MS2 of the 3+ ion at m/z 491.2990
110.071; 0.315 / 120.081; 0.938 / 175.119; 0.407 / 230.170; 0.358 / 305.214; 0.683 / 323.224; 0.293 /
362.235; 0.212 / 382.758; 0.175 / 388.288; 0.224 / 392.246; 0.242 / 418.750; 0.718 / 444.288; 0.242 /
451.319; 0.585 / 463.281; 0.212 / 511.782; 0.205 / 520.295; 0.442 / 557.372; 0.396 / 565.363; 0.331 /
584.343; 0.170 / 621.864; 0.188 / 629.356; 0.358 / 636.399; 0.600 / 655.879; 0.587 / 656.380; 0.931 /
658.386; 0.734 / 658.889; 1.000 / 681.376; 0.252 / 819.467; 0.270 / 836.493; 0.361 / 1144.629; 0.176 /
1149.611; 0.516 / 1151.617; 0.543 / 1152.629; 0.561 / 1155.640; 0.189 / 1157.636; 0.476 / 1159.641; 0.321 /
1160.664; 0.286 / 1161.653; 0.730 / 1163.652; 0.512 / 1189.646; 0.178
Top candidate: (tmtpro)-RLFDANK(tmtpro) (0.95)
Modifications: a TMTpro tag on the N-terminus and a TMTpro tag on K7 | Monoisotopic mass: 1470.8804 Da | Precursor mass error: -3.5 ppm | Share of listed intensity explained: 29%
Fragment annotation:
120.08	immonium F
418.75	b4^2
305.21	cleaved tag
636.40	y3
451.32	y1
557.37	b2-NH3
836.49	b4
565.36	y2
819.47	b4-NH3

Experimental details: The sample was prepared from Homo sapiens. Protein digestion was performed with trypsin. Mass spectrometer: Orbitrap Exploris 480. Fragmentation method: HCD.